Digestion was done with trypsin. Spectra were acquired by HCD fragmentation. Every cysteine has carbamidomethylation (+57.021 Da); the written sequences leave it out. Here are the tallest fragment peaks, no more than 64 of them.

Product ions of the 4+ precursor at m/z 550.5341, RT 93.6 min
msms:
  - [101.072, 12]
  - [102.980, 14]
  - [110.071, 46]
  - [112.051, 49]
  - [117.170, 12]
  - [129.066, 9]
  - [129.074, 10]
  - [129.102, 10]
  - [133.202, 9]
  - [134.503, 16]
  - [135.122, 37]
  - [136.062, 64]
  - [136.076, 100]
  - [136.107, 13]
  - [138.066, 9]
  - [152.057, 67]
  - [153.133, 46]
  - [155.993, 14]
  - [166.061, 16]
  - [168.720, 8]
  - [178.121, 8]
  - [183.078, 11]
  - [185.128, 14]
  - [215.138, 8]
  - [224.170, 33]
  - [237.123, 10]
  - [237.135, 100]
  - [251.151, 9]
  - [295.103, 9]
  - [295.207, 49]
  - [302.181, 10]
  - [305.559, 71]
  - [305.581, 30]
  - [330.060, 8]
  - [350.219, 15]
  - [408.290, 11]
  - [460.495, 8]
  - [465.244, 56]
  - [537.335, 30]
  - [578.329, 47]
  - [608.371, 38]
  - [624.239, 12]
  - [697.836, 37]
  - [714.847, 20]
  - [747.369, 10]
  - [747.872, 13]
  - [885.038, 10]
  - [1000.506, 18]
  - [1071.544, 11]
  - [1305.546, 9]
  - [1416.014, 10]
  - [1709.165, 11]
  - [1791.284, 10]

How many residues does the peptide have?
Number of residues: 20.

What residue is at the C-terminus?
Lysine, K.

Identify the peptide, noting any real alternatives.
- VHLDIQVGEHANDYAEIAAK[Label:13C(6)] 99%

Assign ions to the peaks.
immonium Q 101.072, immonium H 110.071, y1-H2O 135.122, immonium Y 136.076, y1-NH3 136.107, y1 153.133, int IA 185.128, y2 224.170, b2 237.135, int HL 251.151, y3 295.207, b3 350.219, y4 408.290, b4 465.244, y5 537.335, b5 578.329, y6 608.371, y13^2 697.836, b13^2 714.847, y14^2 747.369, y14^2 13C 747.872, y9 1000.506, y10 1071.544

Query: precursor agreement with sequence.
Error in ppm: +0.4 (calculated m/z 550.5339).

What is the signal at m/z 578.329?
The peak at m/z 578.329 is assigned to b5, which represents the first 5 residues (VHLDI), charge 1+.

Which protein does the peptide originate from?
Transmembrane emp24 domain-containing protein 9 (Tmed9, Q99KF1), residues 139 to 158.

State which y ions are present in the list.
y1, y2, y3, y4, y5, y6, y9, y10, y13 and y14.